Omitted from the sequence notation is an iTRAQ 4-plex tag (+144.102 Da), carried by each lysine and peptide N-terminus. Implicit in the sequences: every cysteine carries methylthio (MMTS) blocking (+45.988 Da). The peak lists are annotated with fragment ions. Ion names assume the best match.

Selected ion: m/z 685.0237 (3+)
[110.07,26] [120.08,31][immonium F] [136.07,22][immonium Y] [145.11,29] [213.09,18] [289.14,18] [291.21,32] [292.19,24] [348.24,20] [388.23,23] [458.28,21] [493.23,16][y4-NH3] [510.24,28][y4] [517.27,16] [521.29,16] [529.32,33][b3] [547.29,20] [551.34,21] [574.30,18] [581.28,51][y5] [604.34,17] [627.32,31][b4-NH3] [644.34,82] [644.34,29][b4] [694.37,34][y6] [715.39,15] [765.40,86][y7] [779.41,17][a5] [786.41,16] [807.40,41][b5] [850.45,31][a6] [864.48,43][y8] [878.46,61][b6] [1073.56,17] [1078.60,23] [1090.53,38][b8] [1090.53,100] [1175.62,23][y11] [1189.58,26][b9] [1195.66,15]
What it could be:
1. RIDDYAPDVVALAGFMR (99%)
Formula: C89[13C]3H145N24[15N]O26S; Theoretical neutral mass: 2052.0584 Da; Precursor error: -4.5 ppm; Protein match: Phosphoribosylglycinamide formyltransferase (purN, B7JBZ7); Position in protein: 77-93; Organism: Acidithiobacillus ferrooxidans; Measured neutral mass: 2052.049 Da; Order taken from the database: R1-D3, P7-D8, G14-R17

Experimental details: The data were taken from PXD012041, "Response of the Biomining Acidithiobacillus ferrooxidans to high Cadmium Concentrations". The sample derives from Acidithiobacillus ferrooxidans ATCC 53993. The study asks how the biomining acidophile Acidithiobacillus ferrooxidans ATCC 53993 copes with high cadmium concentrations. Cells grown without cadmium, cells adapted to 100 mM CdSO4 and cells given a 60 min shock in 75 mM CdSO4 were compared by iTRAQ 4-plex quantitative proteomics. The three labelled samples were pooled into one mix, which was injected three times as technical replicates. Sample details: strain: ATCC 53993; material: cells; itraq mix: control (114), adapted to 100 mM CdSO4 (115), 60 min shock in 75 mM CdSO4 (116). The digestion used trypsin. What were the spectra measured on? TripleTOF 5600.